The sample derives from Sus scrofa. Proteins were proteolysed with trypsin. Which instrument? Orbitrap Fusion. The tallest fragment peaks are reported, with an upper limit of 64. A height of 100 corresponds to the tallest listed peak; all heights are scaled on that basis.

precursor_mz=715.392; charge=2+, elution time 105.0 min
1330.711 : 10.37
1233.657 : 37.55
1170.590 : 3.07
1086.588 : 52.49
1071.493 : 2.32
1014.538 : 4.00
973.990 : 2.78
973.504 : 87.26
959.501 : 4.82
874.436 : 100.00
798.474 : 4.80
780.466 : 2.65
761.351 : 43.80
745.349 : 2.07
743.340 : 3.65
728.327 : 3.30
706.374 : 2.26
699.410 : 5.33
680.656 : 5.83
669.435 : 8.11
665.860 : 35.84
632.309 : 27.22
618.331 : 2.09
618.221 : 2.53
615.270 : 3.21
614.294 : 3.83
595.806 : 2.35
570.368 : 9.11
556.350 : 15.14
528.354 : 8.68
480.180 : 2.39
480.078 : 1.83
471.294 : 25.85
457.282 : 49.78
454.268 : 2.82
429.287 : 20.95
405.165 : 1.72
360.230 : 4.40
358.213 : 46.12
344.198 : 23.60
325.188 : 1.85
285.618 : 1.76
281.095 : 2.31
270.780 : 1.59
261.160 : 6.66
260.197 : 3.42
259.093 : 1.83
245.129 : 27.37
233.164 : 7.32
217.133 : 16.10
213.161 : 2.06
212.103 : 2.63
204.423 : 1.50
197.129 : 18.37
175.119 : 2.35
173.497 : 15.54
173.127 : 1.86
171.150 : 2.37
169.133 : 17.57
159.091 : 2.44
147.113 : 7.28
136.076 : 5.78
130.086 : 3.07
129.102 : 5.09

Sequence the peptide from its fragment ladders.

The precursor's neutral mass is 1428.769 Da, given m/z 715.392 and charge 2+.

y ladder as read from the C-terminus, with water plus a proton (19.018) as the base:
y1 147.113: +128.095 = K
y2 260.197: +113.084 = L/I
y4 471.294: +211.097 = possibly N + P (order not shown)
y5 632.309: +161.015 = C(+58.01)
y6 761.351: +129.042 = E
y7 874.436: +113.085 = L/I
y8 973.504: +99.068 = V
y9 1086.588: +113.084 = L/I
y10 1233.657: +147.069 = F
y11 1330.711: +97.054 = P
Taking the last y ion from MH+ leaves 99.07 = V

b fragments, read from the N-terminus, starting with one proton (1.007):
b2 197.129: +196.122 = possibly P + V (order not shown)
b3 344.198: +147.069 = F
b4 457.282: +113.084 = L/I
b5 556.350: +99.068 = V
b6 669.435: +113.085 = L/I
b7 798.474: +129.039 = E
b8 959.501: +161.027 = C(+58.01)
b10 1170.590: +211.089 = possibly N + P (order not shown)
Gap between the last b ion and the whole peptide (MH+, less water): 241.18 = possibly K + L/I (order not shown)

That gives VPFLVLEC[Carboxymethyl][gap 211.089]LK; these steps do not settle the rest. Read L as L or I.

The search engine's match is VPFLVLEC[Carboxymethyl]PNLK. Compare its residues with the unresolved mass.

211.089 = PN (calculated 211.096)
Its calculated mass is 1428.769 Da, and the precursor gives 1428.769.

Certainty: 0.99
What each peak is: y1-18 129.102, y1-17 130.086, y1 147.113, a2 169.133, b2 197.129, internal PN 212.103, internal LV 213.161, internal PF-28 217.133, internal FL-28 233.164, internal PF 245.129, y2 260.197, internal FL 261.160, internal PNL 325.188, b3 344.198, internal PFL 358.213, internal FLV 360.230, a4 429.287, y4-17 454.268, b4 457.282, y4 471.294, a5 528.354, b5 556.350, internal PFLVL 570.368, y5 632.309, y11^2 665.860, b6 669.435, internal PFLVLE 699.410, y6-18 743.340, y6 761.351, b7-18 780.466, b7 798.474, y7 874.436, b8 959.501, y8 973.504, y9 1086.588, b10 1170.590, y10 1233.657, y11 1330.711